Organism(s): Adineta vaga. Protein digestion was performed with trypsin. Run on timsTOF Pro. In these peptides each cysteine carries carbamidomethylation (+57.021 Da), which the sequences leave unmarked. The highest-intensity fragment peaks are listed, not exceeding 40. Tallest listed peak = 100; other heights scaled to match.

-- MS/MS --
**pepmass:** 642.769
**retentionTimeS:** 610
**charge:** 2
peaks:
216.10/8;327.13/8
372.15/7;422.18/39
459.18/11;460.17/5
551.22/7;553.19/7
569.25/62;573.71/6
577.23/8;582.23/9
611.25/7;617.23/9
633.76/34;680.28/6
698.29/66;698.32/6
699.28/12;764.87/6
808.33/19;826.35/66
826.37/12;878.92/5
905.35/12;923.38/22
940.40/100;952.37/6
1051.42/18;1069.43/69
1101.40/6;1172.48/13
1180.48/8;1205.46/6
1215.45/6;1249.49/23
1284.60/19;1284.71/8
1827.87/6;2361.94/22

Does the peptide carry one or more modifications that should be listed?
The answer is no.

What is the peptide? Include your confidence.
1) NTENQEFCSR	0.99

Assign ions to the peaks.
y7: 940.40
y8: 1069.43
y6: 826.35
y5: 698.29
y4: 569.25
y3: 422.18
parent-H2O²⁺: 633.76
y7-NH3: 923.38
y8-H2O: 1051.42
b4: 459.18
b3-H2O: 327.13
y9-NH3²⁺: 577.23
b2: 216.10
int(ENQ): 372.15
y5-H2O: 680.28

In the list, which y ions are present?
y3, y4, y5, y6, y7 and y8.

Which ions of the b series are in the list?
b2 and b4.

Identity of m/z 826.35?
You are looking at y6 at m/z 826.35, which corresponds to the last 6 residues (QEFCSR), charge 1+.